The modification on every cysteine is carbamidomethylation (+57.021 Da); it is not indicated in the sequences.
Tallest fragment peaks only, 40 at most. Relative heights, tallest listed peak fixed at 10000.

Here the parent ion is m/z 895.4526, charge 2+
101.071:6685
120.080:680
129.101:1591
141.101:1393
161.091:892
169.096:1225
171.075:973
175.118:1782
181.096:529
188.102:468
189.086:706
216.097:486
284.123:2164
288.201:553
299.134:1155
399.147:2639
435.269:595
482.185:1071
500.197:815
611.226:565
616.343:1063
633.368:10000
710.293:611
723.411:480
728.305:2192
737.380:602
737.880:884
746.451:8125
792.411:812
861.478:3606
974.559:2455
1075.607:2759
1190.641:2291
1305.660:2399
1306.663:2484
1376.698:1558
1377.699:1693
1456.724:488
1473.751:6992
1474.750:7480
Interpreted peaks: [(175.118, "y1"), (288.201, "y2"), (435.269, "y3"), (633.368, "y5"), (746.451, "y6"), (861.478, "y7"), (974.559, "y8"), (1075.607, "y9"), (1190.641, "y10"), (1305.660, "y11"), (1376.698, "y12"), (1473.751, "y13"), (737.380, "y13 2+"), (189.086, "b2"), (616.343, "y5-NH3"), (1456.724, "y13-NH3"), (171.075, "b2-H2O"), (299.134, "b3-H2O"), (161.091, "a2"), (141.101, "internal-PA-CO"), (169.096, "internal-PA"), (188.102, "internal-SQ-CO"), (216.097, "internal-SQ"), (284.123, "internal-PAD"), (399.147, "internal-PADD"), (500.197, "internal-PADDT"), (101.071, "immonium Q"), (120.080, "immonium F"), (737.880, "y13 2+ isotope"), (1306.663, "y11 isotope"), (1377.699, "y12 isotope"), (1474.750, "y13 isotope")]
Suggested sequence: TSQPADDTLDIPTFLR, secure, 99%
Modifications: none
Calculated monoisotopic mass: 1788.8894 Da
Precursor error: +0.7 ppm
Share of listed intensity explained: 91%
Observed mass: 1788.891 Da

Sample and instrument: The sample was taken from Bacillus subtilis subsp. subtilis str. 168. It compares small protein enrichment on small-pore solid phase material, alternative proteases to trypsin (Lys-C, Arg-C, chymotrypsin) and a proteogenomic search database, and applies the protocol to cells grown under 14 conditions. Recorded for this sample: strain: 168 trp+; material: cells (intracellular proteins); extract: Lys-C digest; method: Q Exactive, HCD. The protease used was trypsin. How were the ions fragmented? By HCD.